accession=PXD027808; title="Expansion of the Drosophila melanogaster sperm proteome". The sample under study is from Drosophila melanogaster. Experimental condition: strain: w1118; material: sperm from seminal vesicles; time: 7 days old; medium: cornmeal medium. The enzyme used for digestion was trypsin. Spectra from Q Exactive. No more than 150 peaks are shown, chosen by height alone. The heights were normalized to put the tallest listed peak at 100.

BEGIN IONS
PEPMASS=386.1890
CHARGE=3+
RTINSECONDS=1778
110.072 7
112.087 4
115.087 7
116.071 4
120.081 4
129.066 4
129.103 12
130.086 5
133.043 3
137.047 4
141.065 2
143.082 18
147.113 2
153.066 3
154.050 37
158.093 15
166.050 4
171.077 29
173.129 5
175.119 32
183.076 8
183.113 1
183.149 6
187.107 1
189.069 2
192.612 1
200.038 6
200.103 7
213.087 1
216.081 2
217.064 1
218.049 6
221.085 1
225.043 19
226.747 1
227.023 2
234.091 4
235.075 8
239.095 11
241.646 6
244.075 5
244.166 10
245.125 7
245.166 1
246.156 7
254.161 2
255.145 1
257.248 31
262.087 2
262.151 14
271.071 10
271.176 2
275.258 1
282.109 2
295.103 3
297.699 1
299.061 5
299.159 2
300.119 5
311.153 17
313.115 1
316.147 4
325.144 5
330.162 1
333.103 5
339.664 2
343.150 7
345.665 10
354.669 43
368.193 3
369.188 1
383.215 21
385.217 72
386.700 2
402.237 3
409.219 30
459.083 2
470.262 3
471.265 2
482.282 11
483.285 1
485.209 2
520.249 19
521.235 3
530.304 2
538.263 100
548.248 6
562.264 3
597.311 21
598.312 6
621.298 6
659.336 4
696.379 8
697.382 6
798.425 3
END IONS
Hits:
* AQC[Carbamidomethyl]TVDVHAR 99%
Matched intensity: 20%; Protein: Dynein-1, subspecies f (Dhc98D, Q9VAV5); Stretches of unproven order: A1-Q2, C3-T4
Assigned peaks: 175.119 -> y1 | 383.215 -> y3 | 597.311 -> y5 | 158.093 -> y1-NH3 | 482.282 -> y4 | 696.379 -> y6 | 183.076 -> b2-NH3 | 110.072 -> H immonium | 200.103 -> b2 | 246.156 -> y2 | 697.382 -> y6 13C | 598.312 -> y5 13C | 241.646 -> y4(2+) | 112.087 -> R-NH3 immonium | 133.043 -> C(cam) immonium | 299.159 -> y5(2+) | 483.285 -> y4 13C